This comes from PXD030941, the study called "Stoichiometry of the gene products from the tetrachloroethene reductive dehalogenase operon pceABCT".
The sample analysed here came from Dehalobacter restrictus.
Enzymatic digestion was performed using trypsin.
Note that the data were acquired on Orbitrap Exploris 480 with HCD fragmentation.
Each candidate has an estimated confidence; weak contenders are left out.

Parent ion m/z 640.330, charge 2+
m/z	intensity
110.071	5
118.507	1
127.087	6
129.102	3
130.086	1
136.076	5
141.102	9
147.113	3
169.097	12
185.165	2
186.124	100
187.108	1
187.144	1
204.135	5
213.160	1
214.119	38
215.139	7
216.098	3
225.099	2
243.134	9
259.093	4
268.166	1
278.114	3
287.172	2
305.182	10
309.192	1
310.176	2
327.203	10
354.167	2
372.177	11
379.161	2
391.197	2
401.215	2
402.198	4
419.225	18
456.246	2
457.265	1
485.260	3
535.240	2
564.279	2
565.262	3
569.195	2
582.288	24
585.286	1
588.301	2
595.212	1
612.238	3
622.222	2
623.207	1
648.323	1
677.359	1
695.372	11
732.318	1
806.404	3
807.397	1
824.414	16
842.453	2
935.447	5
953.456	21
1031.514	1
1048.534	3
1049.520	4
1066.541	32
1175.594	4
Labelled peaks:
m/z 147.113: y1 +K
m/z 204.135: y2 +G
m/z 305.182: y3 +T
m/z 419.225: y4 +N
m/z 582.288: y5 +Y
m/z 695.372: y6 +I
m/z 824.414: y7 +E
m/z 953.456: y8 +E
m/z 1066.541: y9 +L
m/z 214.119: b2 +NV
m/z 327.203: b3 +L
m/z 456.246: b4 +E
m/z 585.286: b5 +E
m/z 129.102: y1-H2O
m/z 130.086: y1-NH3
m/z 187.108: y2-NH3
m/z 287.172: y3-H2O
m/z 401.215: y4-H2O
m/z 402.198: y4-NH3
m/z 564.279: y5-H2O
m/z 565.262: y5-NH3
m/z 677.359: y6-H2O
m/z 806.404: y7-H2O
m/z 935.447: y8-H2O
m/z 1048.534: y9-H2O
m/z 1049.520: y9-NH3
m/z 309.192: b3-H2O
m/z 310.176: b3-NH3
m/z 186.124: a2
m/z 185.165: int(VL-CO)
m/z 213.160: int(VL)
m/z 215.139: int(LE-CO)
m/z 216.098: int(NT)
m/z 243.134: int(LE)
m/z 259.093: int(EE)
m/z 278.114: int(YN)
m/z 354.167: int(LEE-H2O)
m/z 372.177: int(LEE)
m/z 379.161: int(YNT)
m/z 391.197: int(IYN)
m/z 485.260: int(LEEI)
m/z 535.240: int(EEIY)
m/z 136.076: immonium Y
Leading candidate: NVLEEIYNTGK, probability 99%
Molecular formula: C56H90N14O20; Explained intensity: 86%; Protein match: Aspartyl/glutamyl-tRNA(Asn/Gln) amidotransferase subunit B (gatB, A0A857DJY0); Species: Dehalobacter restrictus